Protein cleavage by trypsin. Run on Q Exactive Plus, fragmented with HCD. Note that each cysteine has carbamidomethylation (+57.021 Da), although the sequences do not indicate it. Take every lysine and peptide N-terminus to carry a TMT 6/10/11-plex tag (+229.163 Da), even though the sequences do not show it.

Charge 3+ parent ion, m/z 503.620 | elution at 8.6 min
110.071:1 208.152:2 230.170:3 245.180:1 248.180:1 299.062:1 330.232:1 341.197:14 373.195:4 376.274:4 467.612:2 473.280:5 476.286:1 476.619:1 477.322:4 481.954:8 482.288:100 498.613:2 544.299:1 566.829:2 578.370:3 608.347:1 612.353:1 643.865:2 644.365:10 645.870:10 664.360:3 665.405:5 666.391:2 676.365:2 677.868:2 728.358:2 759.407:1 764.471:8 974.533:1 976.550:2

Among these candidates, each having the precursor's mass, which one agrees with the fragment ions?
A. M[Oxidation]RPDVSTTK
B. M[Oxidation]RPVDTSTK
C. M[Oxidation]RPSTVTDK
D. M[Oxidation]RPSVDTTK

Which one? A, M[Oxidation]RPDVSTTK. Matched fragment ions of the b and y series: 8 for A, 5 for B, 3 for C and 5 for D.

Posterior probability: 99%
Peak labels: prec-CH4SO 3+ (482.29), y5 (764.47), y4 (665.41), b4 2+ (373.20), y2 (477.32), y1 (376.27), y3 (578.37), cleaved tag (230.17), y8 2+ (566.83), b4-NH3 (728.36), y7 (976.55), b3-H2O (612.35)